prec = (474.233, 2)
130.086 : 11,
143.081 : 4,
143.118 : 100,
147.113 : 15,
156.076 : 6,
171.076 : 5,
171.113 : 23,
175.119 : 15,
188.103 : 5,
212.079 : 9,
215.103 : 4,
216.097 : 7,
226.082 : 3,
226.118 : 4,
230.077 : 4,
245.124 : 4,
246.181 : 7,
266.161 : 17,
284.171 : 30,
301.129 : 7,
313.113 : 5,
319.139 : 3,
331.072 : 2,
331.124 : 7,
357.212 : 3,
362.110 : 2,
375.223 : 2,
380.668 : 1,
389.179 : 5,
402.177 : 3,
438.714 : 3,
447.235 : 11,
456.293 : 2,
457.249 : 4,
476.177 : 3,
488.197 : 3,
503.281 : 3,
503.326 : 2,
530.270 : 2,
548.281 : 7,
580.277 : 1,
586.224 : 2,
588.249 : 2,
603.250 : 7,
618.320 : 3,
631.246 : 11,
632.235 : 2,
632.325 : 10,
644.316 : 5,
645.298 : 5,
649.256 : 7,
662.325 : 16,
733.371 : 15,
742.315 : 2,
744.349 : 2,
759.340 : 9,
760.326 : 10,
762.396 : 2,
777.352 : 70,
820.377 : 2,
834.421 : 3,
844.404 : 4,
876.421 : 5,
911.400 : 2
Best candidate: AVDNTYHK
Estimated confidence: firm
Elemental formula: C41H62N12O14 | Intensity explained: 71% | Backbone bonds with an ion: 7 of 7 | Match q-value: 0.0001 | Protein: Targeting protein for Xklp2 (Tpx2, A2APB8)
Assigned peaks: 130.086 is y1-NH3, 143.118 is a2, 147.113 is y1, 171.113 is b2, 188.103 is internal NT-CO, 215.103 is internal VD, 216.097 is internal NT, 230.077 is internal DN, 266.161 is y2-H2O, 284.171 is y2, 301.129 is internal YH, 313.113 is internal DNT-H2O, 331.124 is internal DNT, 380.668 is y6-NH3++, 389.179 is y6++, 402.177 is internal TYH, 438.714 is y7++, 447.235 is y3, 530.270 is y4-H2O, 548.281 is y4, 644.316 is y5-H2O, 645.298 is y5-NH3, 662.325 is y5, 759.340 is y6-H2O, 760.326 is y6-NH3, 777.352 is y6, 876.421 is y7

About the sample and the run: The origin of the sample is Mus musculus. Sample details: strain: AML12; material: hepatocyte cell line cells; genotype: doxycycline-inducible Uhrf2-BioID; treatment: doxycycline + MG-132; dose: doxycycline 10 ug/ml, MG-132 5 uM; medium: DMEM, 10% FBS, 1% penicillin/streptomycin, 50 uM biotin; extract: streptavidin pull-down of biotinylated proteins. Enzymatic digestion was performed using trypsin. The data come from Q Exactive HF.